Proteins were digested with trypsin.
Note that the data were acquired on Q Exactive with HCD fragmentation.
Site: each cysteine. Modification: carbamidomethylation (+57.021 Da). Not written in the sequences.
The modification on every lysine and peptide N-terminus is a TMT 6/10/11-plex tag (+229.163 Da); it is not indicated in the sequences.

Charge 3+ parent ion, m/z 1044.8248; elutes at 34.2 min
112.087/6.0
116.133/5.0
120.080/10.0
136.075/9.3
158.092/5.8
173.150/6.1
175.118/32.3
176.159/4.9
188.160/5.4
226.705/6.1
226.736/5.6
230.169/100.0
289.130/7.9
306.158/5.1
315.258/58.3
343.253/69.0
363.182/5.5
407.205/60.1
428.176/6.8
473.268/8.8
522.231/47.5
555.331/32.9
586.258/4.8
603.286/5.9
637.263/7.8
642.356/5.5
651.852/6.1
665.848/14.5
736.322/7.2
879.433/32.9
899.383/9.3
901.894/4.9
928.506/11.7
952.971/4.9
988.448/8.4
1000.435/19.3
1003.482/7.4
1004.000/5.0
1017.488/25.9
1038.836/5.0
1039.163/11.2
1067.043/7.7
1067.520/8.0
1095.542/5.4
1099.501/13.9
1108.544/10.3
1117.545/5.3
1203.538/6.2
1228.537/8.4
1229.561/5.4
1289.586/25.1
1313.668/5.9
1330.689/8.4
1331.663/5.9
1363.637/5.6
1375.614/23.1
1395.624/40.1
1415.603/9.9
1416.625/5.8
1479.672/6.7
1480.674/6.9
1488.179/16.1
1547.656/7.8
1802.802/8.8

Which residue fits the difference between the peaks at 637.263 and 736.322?
Spacing 99.059 -> valine (V), residue mass 99.068.

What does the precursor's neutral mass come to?
3131.453 Da, i.e. (m/z − 1.00728) × 3.

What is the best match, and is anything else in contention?
LPDSFRPSSNPGTGDFEVTYVDDTMR, 0.99

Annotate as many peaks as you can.
y1 175.118, y2 306.158, y3 407.205, y4 522.231, y5 637.263, y6 736.322, y7 899.383, y8 1000.435, y9 1099.501, y10 1228.537, y11 1375.614, y13 1547.656, y16++ 901.894, y25++ 1395.624, b1 343.253, b3 555.331, b6++ 473.268, b10 1330.689, b10++ 665.848, b15++ 879.433, b16++ 952.971, b17++ 1017.488, b19++ 1117.545, b23++ 1363.637, b25++ 1479.672, y1-NH3 158.092, y2-NH3 289.130, b6-NH3 928.506, b10-NH3 1313.668, b19-H2O++ 1108.544, a1 315.258, internal-PGTGD 428.176, internal-PDSFR 603.286, imm(R-NH3) 112.087, imm(F) 120.080, imm(Y) 136.075, cleaved tag 230.169, y10 iso1 1229.561

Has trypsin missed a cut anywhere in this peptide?
The peptide contains none.

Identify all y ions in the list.
y1, y2, y3, y4, y5, y6, y7, y8, y9, y10, y11, y13, y16 and y25.

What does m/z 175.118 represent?
The peak at m/z 175.118 is assigned to y1, which represents the last residue (R), charge 1+.

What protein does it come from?
Plastid-lipid-associated protein 6, chloroplastic (PAP6, Q9LW57), residues 244 to 269 (shared; other genes: 1).